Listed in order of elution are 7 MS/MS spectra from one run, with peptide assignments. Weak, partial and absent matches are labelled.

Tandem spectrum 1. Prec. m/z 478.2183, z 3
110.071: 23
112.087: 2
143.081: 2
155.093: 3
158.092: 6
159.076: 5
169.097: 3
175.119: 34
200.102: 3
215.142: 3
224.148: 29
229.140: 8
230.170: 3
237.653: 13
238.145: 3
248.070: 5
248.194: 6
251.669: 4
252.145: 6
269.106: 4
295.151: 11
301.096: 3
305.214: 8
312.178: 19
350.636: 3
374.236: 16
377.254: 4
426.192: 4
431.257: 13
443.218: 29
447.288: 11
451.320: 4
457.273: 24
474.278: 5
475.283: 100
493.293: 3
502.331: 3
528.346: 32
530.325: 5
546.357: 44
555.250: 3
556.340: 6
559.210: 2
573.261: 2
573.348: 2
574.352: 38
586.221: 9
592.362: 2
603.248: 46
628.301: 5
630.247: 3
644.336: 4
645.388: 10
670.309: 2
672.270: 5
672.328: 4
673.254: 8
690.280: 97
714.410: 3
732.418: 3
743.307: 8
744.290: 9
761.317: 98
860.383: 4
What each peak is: y1 +R 175.119; y2 +H 312.178; y3 +M 443.218; y4 +C(cam) 603.248; y5 +S 690.280; y6 +A 761.317; y7 +V 860.383; b2 +(tmtpro)-S(ph)T 573.261; b3 +V 672.328; y1-NH3 158.092; y2-NH3 295.151; y3-NH3 426.192; y4-NH3 586.221; y5-H2O 672.270; y5-NH3 673.254; y6-H2O 743.307; y6-NH3 744.290; b2-H3PO4 475.283; b2-H2O 555.250; b3-H3PO4 574.352; b4-H3PO4 645.388; b5-H3PO4 732.418; a3 644.336; int. AS 159.076; int. SC(cam) 248.070; int. MH 269.106; immonium H 110.071; immonium R-NH3 112.087; cleaved tag 305.214
Rank 1: (tmtpro)-S(ph)TVASC(cam)MHR (95%) / (tmtpro)-ST(ph)VASC(cam)MHR (5%)
Same sequence; the site is what is uncertain.
Share of listed intensity explained: 68%

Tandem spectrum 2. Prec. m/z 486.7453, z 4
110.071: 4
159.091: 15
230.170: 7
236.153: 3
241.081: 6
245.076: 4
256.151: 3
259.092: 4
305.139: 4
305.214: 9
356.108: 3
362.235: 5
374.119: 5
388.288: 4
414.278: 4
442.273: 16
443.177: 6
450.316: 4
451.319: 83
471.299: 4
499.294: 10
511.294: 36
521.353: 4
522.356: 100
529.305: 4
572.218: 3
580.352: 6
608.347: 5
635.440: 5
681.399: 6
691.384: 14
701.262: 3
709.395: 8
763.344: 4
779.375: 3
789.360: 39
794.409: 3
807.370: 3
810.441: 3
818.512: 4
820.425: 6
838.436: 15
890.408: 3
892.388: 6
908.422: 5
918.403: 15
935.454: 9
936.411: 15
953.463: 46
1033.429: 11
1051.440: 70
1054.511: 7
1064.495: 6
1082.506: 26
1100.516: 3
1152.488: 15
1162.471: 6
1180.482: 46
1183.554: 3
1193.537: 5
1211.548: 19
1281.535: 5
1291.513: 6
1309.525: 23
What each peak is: y1 +K(tmtpro) 451.319; y2 +A 522.356; y3 +I 635.440; b1 +(tmtpro)-H 442.273; b2++ +S(ph) 305.139; b4 +PT 807.370; b5 +E 936.411; b6 +D 1051.440; b7 +E 1180.482; b8 +E 1309.525; b2-H3PO4 511.294; b2-H3PO4++ 256.151; b3-H3PO4 608.347; b4-H3PO4 709.395; b4-H2O 789.360; b5-H3PO4 838.436; b5-H2O 918.403; b6-H3PO4 953.463; b6-H2O 1033.429; b7-H3PO4 1082.506; b7-H2O 1162.471; b8-H3PO4 1211.548; b8-H2O 1291.513; a1 414.278; a4 779.375; a5 908.422; a7 1152.488; a8 1281.535; int. EE-H2O 241.081; int. ED 245.076; int. EE 259.092; int. EDE-H2O 356.108; int. EDE 374.119; int. PTED 443.177; int. PTEDE 572.218; int. PTEDEE 701.262; immonium H 110.071; cleaved tag 305.214
Rank 1: (tmtpro)-HS(ph)PTEDEEIAK(tmtpro) (99%)
Share of listed intensity explained: 82%

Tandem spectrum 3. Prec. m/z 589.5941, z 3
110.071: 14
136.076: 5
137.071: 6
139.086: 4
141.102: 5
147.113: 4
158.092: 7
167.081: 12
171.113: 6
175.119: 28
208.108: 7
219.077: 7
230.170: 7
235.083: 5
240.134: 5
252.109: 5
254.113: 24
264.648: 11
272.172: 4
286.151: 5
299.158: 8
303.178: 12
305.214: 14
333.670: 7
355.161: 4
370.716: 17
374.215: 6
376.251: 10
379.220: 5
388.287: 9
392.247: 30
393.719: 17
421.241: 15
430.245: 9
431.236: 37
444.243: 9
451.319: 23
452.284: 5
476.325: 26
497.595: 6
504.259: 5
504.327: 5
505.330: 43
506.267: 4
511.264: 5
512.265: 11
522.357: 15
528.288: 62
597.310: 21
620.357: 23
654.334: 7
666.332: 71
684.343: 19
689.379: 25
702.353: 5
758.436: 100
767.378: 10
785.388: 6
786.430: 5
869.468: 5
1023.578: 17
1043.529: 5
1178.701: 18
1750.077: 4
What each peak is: y1 +R 175.119; y3 +GA 303.178; y4 +A 374.215; y5 +G 431.236; y6 +P 528.288; y6++ 264.648; b1 +(tmtpro)-S 392.247; b2 +L 505.330; b3 +D 620.357; y1-NH3 158.092; y3-NH3 286.151; y6-NH3 511.264; y7-H3PO4 597.310; y7-H3PO4++ 299.158; y8-H3PO4 684.343; y9-H3PO4 785.388; b4-H3PO4 689.379; b5-H3PO4 786.430; cleaved tag 305.214
Rank 1: (tmtpro)-SLDS(ph)PTSS(ph)PGAGAR (98%)
Share of listed intensity explained: 39%

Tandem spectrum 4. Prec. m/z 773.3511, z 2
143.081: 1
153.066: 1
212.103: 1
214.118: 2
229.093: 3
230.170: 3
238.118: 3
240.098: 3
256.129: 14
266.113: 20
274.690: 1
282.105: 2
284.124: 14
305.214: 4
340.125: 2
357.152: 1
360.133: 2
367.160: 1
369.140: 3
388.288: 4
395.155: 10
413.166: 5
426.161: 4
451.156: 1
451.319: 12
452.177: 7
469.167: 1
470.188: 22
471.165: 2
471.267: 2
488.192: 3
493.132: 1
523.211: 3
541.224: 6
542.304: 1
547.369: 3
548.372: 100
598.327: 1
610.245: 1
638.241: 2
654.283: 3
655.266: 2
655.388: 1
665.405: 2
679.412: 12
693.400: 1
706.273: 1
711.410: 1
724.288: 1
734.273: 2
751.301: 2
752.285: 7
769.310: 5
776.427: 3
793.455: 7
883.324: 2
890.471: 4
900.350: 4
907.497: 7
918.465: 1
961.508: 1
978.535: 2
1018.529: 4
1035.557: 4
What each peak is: y1 +K(tmtpro) 451.319; y2 +P 548.372; y3 +M 679.412; y4 +N 793.455; y5 +N 907.497; y6 +A 978.535; y7 +G 1035.557; y4-NH3 776.427; y5-NH3 890.471; y6-NH3 961.508; y7-NH3 1018.529; b3-H3PO4 284.124; b4-H3PO4 413.166; b4-H2O 493.132; b5-H3PO4 470.188; b6-H3PO4 541.224; b7-H3PO4 655.266; b8-H3PO4 769.310; b9-H3PO4 900.350; int. NN 229.093; int. GANN 357.152; int. NNM 360.133; cleaved tag 305.214
Rank 1: (ac)-AS(ph)TEGANNMPK(tmtpro) (75%) / (ac)-AST(ph)EGANNMPK(tmtpro) (20%)
Same sequence; the site is what is uncertain.

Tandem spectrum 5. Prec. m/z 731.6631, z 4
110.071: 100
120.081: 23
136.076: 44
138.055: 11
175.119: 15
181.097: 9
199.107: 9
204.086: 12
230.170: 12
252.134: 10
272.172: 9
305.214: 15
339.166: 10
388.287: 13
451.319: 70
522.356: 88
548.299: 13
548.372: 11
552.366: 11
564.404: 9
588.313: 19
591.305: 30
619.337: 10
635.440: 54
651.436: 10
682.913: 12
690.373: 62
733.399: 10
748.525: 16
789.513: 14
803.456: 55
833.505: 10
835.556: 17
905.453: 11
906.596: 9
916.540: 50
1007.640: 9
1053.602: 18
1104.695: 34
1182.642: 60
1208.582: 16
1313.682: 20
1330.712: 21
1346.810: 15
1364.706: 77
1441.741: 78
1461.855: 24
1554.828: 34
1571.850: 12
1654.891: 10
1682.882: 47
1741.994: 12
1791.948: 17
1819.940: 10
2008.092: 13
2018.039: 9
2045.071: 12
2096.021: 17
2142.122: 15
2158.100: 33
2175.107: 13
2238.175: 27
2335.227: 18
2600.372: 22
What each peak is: y1 +K(tmtpro) 451.319; y2 +A 522.356; y3 +I 635.440; y4 +L 748.525; y5 +S 835.556; y6 +A 906.596; y7 +T 1007.640; y8 +P 1104.695; y13 1741.994; y15 +HE 2008.092; b3 +(tmtpro)-DGN 591.305; b4 +V 690.373; b5 +L 803.456; b6 +L 916.540; b7 +H 1053.602; b8 +E 1182.642; b9 +M 1313.682; b10 +Q 1441.741; b11 +I 1554.828; b12 +Q 1682.882; b13 +H 1819.940; b15 +PT 2018.039; b17-H2O 2158.100; a12 1654.891; a13 1791.948; int. PT-H2O 181.097; int. PT 199.107; immonium H 110.071; cleaved tag 305.214
Rank 1: (tmtpro)-DGNVLLHEMQIQHPTASLIAK(tmtpro) (60%) / (tmtpro)-DGNVLLHEMQIQHPTASIIAK(tmtpro) (35%)
These differ only by I and L, which have the same mass.

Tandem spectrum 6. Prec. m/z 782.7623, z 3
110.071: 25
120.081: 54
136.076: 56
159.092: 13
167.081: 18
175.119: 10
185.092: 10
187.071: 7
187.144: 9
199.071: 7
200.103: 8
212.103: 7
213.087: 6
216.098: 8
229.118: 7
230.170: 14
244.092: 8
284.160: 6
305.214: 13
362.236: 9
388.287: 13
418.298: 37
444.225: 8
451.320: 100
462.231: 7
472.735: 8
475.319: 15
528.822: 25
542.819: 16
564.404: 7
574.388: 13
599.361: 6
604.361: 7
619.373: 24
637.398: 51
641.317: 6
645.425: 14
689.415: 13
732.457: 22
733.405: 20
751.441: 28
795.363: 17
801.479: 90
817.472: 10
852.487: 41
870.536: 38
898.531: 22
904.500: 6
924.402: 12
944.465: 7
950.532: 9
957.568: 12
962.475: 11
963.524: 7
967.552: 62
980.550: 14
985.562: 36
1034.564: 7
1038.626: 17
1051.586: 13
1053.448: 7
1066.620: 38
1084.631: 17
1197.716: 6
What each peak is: y1 +K(tmtpro) 451.320; y2 +W 637.398; y3 +N 751.441; y4 +T 852.487; y5 +Q 980.550; y6 +A 1051.586; b1 +(tmtpro)-L 418.298; b3 +SN 619.373; b4 +L 732.457; y5-NH3 963.524; y6-NH3 1034.564; b5-H3PO4 801.479; b6-H3PO4 898.531; b7-H3PO4 985.562; b8-H3PO4 1084.631; b9-H3PO4 1197.716; int. PS-H2O 167.081; int. PS 185.092; int. AQ 200.103; int. TN 216.098; int. PSV 284.160; immonium W 159.092; cleaved tag 305.214
Rank 1: (tmtpro)-LSNLS(ph)PSVIAQTNWK(tmtpro) (95%)
Share of listed intensity explained: 48%

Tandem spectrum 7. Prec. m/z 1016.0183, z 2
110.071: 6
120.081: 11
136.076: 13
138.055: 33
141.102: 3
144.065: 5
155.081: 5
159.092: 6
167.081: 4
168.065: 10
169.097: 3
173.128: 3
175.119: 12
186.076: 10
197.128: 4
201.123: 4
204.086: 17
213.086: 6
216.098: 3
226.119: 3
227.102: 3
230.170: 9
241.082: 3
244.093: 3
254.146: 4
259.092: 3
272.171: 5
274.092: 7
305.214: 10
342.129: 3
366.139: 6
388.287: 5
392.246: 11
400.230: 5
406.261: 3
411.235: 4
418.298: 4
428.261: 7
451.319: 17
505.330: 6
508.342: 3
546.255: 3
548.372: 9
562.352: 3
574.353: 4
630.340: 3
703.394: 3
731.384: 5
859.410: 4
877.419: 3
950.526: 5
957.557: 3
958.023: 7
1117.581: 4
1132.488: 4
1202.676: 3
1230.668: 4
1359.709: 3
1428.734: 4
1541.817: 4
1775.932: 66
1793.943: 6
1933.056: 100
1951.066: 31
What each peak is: y1 +R 175.119; y4 +PGV 428.261; y6 +MA 630.340; y7 +T 731.384; y9 +LI 957.557; y10 +C(cam) 1117.581; y11 +L 1230.668; y12 +E 1359.709; b1 +(tmtpro)-S 392.246; b2 +L 505.330; y4-NH3 411.235; y13-H3PO4 1428.734; y14-H3PO4 1541.817; b3-H3PO4 574.353; b4-H3PO4 703.394; b8-H3PO4 1202.676; cleaved tag 305.214
Rank 1: (tmtpro)-SLS(ph)ELC(cam)LITMAPGVR (90%)
Share of listed intensity explained: 16%

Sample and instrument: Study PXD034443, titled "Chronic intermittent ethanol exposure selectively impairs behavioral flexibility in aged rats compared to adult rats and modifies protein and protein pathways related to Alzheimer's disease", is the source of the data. Source species: Rattus norvegicus. Young adult (8 weeks) and aged (70 weeks) rats received ethanol or water by gavage every other day ten times, then were tested for spatial memory and behavioral flexibility. Hippocampal proteomes and phosphoproteomes were compared between ethanol- and water-treated rats within each age group using TMTpro multiplexing, with one plex per age group fractionated into many runs. Experimental condition: material: hippocampus; time: young adult (8 weeks old at start); extract: phosphopeptide enrichment; tmt mix: ethanol gavage and water gavage rats; fraction: 3. Proteolysis: trypsin. Spectrometer: Q Exactive HF.